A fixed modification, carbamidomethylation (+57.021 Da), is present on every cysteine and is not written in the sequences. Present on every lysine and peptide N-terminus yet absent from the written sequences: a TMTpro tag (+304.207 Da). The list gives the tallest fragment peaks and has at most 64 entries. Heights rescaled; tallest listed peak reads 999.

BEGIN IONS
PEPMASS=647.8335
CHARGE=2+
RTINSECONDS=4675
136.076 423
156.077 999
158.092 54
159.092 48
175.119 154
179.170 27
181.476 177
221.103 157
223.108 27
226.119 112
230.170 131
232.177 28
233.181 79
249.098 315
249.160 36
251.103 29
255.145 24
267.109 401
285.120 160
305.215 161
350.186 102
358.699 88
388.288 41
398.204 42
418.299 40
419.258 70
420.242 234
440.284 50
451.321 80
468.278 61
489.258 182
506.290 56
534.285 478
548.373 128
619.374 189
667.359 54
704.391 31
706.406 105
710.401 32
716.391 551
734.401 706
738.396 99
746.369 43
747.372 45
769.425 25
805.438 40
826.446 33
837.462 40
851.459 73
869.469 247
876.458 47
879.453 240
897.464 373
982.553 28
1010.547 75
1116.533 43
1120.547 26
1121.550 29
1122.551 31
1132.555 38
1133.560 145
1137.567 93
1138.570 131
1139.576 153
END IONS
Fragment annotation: y1 +H = 156.077; y2 +E = 285.120; y3 +I = 398.204; b1 +D = 420.242; b2 +N = 534.285; b4 +LS = 734.401; b5 +Y = 897.464; b6 +I = 1010.547; y2-H2O = 267.109; b4-H2O = 716.391; b5-H2O = 879.453; a2 = 506.290; a3 = 619.374; a4 = 706.406; a5 = 869.469; a6 = 982.553; internal SY-CO = 223.108; internal SY = 251.103; immonium Y = 136.076; intact tag = 305.215
Peptide call: DNLSYIEH (very strong, 99%)
Mods: only the fixed ones; Molecular formula: C51[13C]7H88N12[15N]2O19; Theoretical neutral mass: 1293.6526 Da; Precursor error: -0.1 ppm; Bonds covered: 6 of 7; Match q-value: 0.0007; Specificity: one end was not made by the enzyme; Stretches of unproven order: L3-S4

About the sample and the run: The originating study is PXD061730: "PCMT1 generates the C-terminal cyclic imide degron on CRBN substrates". The study's record names Homo sapiens and Mus musculus. Conditions of this sample: run type: fraction series; material: hippocampus; tmt channels: wild type and Crbn knockout mice (4 each); fraction: 7. Digestion of the proteins employed trypsin. Recorded with HCD fragmentation (instrument: Orbitrap Eclipse).